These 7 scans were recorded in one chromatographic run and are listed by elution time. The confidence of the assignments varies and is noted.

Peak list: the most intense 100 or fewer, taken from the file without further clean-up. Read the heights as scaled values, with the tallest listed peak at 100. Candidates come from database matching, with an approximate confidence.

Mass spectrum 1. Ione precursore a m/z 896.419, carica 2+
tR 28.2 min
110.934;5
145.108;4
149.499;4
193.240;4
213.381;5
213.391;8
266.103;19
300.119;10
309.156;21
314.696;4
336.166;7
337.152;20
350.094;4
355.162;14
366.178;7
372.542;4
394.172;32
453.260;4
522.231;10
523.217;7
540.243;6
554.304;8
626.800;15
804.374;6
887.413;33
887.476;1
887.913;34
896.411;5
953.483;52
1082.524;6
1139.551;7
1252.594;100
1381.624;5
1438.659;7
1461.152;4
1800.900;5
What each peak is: no ion series assigned
Interpretation: none found

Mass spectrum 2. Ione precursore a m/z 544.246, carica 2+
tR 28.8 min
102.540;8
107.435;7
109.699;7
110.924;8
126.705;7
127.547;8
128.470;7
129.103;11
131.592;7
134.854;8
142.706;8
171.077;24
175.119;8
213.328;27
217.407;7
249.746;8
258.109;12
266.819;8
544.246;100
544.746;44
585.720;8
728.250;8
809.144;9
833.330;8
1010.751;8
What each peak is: no ion series assigned
Interpretation: no confident match

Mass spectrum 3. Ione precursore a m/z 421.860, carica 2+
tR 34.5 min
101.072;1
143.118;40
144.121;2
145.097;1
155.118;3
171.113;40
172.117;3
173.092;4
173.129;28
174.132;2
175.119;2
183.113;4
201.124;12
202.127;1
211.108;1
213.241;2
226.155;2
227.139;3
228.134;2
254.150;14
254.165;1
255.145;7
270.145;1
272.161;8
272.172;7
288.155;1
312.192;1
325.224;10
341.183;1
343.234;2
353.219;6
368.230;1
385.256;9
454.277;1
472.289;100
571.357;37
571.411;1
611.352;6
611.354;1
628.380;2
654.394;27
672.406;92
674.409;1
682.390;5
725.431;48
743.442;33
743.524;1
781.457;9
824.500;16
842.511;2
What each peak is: no ion series assigned
Interpretation: none found
Part of the spectrum fits: VATVSLPR/2 at m/z 421.76, with b2 at 171.113; y1 at 175.119; b3 at 272.161; y2 at 272.172; y3 at 385.256; y4 at 472.289; y5 at 571.357; y6 at 672.406; y7 at 743.442

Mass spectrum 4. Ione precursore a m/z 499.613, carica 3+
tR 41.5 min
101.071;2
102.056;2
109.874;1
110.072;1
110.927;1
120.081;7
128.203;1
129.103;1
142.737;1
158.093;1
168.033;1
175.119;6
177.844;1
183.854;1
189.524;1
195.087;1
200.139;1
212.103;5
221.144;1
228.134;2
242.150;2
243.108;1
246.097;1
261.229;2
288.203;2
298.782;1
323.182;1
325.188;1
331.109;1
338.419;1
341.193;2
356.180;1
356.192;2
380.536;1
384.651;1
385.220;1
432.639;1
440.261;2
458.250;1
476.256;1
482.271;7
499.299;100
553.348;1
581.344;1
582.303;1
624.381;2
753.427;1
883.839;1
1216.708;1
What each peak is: y3 at 341.193; y4 at 440.261; y5 at 553.348; y6 at 624.381; y7 at 753.427; b2 at 242.150; b3 at 356.192; y1-18 at 129.103; y3-18 at 323.182; Q immonium at 101.071; E immonium at 102.056; H immonium at 110.072; F immonium at 120.081
Interpretation: IQNIQFEAIVGHK
Confidence: very high, 98%
Molecular formula: C68H109N19O19
Matched intensity: 15%
Source protein: Isoform 2 of 17-beta-hydroxysteroid dehydrogenase 13 (Hsd17b13, Q8VCR2-2)
Protein positions: 284-296

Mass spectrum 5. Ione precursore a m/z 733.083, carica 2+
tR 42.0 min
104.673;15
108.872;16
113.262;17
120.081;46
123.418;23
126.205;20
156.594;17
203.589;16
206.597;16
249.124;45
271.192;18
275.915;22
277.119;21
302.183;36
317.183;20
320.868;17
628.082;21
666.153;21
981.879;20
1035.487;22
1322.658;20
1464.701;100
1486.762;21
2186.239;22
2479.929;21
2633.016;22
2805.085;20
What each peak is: no ion series assigned
Interpretation: no peptide assigned

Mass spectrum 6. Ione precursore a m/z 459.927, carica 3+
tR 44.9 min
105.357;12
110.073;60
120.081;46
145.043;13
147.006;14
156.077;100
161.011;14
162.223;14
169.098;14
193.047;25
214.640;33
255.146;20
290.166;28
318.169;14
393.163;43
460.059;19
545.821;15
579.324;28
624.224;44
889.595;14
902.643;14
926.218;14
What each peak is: no ion series assigned
Interpretation: no confident match

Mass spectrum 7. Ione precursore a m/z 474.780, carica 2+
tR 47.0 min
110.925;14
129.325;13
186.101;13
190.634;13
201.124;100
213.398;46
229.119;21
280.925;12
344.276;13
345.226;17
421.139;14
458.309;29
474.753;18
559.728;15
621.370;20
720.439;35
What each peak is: y3 at 345.226; y4 at 458.309; y5 at 621.370; y6 at 720.439; b2 at 229.119; a2 at 201.124
Interpretation: DIVYIGLR
Confidence: high, 90%
Molecular formula: C44H73N11O12
Matched intensity: 57%
Source protein: Arginase-1 (Arg1, Q61176)
Protein positions: 173-180

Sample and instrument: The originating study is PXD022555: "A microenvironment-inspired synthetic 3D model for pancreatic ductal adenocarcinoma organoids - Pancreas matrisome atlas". Sample from Mus musculus. Atlas of the normal mouse pancreas matrisome, built to inform a synthetic 3D matrix for pancreatic ductal adenocarcinoma organoids. Extracellular matrix proteins from normal pancreata of 10 C57BL/6 mice were profiled by label-free LC-MS/MS. The protease here was trypsin. Instrument for these spectra: Q Exactive HF-X.